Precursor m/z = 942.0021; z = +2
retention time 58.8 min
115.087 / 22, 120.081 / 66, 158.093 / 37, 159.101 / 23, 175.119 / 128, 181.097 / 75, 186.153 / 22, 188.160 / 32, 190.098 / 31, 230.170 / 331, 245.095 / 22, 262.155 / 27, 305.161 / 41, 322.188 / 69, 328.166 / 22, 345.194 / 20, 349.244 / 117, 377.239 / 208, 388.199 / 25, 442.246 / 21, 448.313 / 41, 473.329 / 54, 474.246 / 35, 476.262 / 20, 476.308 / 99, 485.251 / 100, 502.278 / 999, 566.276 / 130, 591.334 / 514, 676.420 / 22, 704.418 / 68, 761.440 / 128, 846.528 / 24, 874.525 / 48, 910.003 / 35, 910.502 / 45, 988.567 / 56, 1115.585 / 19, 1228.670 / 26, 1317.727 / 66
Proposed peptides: {"[TMT6plex]-FVDIGINLTDPM[Oxidation]FR": "very strong"}
Modified residues: a TMT 6/10/11-plex tag on the N-terminus and oxidation on M12; Chemical formula: C83[13C]4H136N19[15N]O24S; Error: +1.9 ppm; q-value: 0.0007; Precursor neutral mass: 1881.990 Da
Fragment ions: 175.12 y1, 322.19 y2, 566.28 y4, 377.24 b1, 476.31 b2, 591.33 b3, 704.42 b4, 761.44 b5, 874.53 b6, 988.57 b7, 1317.73 b10, 158.09 y1-NH3, 305.16 y2-NH3, 502.28 y4-CH4SO, 1115.59 y10-CH4SO, 1228.67 y11-CH4SO, 349.24 a1, 448.31 a2, 676.42 a4, 846.53 a6, 910.00 precursor-CH4SO²⁺, 245.10 int(PM[Oxidation]), 120.08 imm F, 230.17 tag ion, 910.50 precursor-CH4SO²⁺ iso1

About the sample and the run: organism=Mus musculus. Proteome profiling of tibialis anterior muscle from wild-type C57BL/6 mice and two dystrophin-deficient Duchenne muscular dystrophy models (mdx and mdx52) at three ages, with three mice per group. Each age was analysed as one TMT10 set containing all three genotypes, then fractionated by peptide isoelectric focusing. The sample: strain: C57BL/6 background; material: tibialis anterior muscle; health: mixed: healthy and Duchenne muscular dystrophy models; time: 80 weeks of age; multiplexed genotypes: wild type, mdx, mdx52 (3 mice each); fraction: IEF fraction 20. The digestion used trypsin. Which instrument and fragmentation? Q Exactive and HCD.